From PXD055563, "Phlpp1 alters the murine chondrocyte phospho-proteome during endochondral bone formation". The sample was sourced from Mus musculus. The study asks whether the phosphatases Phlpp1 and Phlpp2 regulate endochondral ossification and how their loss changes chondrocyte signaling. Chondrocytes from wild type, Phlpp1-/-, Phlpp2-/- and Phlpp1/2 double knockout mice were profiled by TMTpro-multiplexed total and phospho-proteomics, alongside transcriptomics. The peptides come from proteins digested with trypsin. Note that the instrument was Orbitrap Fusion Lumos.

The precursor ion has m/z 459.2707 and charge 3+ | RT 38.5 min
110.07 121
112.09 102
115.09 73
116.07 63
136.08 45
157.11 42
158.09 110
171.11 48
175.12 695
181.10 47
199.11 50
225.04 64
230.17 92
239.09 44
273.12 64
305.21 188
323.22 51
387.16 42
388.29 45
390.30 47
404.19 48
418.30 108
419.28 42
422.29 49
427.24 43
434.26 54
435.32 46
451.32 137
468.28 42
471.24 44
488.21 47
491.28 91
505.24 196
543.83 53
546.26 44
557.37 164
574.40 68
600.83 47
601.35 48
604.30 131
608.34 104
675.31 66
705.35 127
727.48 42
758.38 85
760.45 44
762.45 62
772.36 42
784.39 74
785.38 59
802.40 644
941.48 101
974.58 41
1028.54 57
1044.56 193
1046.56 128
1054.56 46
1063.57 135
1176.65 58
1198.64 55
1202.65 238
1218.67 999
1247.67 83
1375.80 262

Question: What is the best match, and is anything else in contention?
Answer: [TMTpro]-LRPTVTNDR
Probability correct: 99%

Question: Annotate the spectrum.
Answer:
175.12	y1 +R
404.19	y3 +ND
505.24	y4 +T
604.30	y5 +V
705.35	y6 +T
802.40	y7 +P
418.30	b1 +[TMTpro]-L
574.40	b2 +R
543.83	b7 2+
601.35	b8 2+ +D
157.11	y1-H2O
158.09	y1-NH3
273.12	y2-NH3
387.16	y3-NH3
488.21	y4-NH3
784.39	y7-H2O
785.38	y7-NH3
941.48	y8-NH3
471.24	y8-NH3 2+
557.37	b2-NH3
390.30	a1
1375.80	prec
112.09	imm. R-NH3
305.21	cleaved tag

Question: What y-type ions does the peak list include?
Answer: y1, y3, y4, y5, y6 and y7.

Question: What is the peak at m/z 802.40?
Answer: Ion: y7. m/z: 802.40. Corresponds to the last 7 residues (PTVTNDR), charge 1+.